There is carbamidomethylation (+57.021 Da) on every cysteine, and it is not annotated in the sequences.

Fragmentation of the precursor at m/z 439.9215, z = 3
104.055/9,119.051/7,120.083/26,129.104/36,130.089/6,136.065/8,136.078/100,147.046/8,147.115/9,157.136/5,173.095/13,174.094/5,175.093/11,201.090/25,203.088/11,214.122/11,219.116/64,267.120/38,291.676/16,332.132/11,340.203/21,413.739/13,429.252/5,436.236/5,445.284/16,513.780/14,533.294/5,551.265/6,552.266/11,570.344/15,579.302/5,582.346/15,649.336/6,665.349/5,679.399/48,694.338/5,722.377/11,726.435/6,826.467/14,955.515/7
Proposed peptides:
- KGATAYGVAS[Dehydrated]ALAR (confidence 35%)
- none of these (confidence 65%)
Observed mass: 1316.743 Da
Marked peaks:
imm. Y	136.078
b4-18	340.203
b5	429.252
y9-18(2+)	436.236
y6	570.344
b7	649.336
y8	726.435

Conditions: Experimental condition: material: bacterial cells; medium: meat simulation medium; time: exponential growth phase. Digestion enzyme: trypsin. Peptides were fragmented with HCD and the spectra were recorded on Q Exactive HF-X.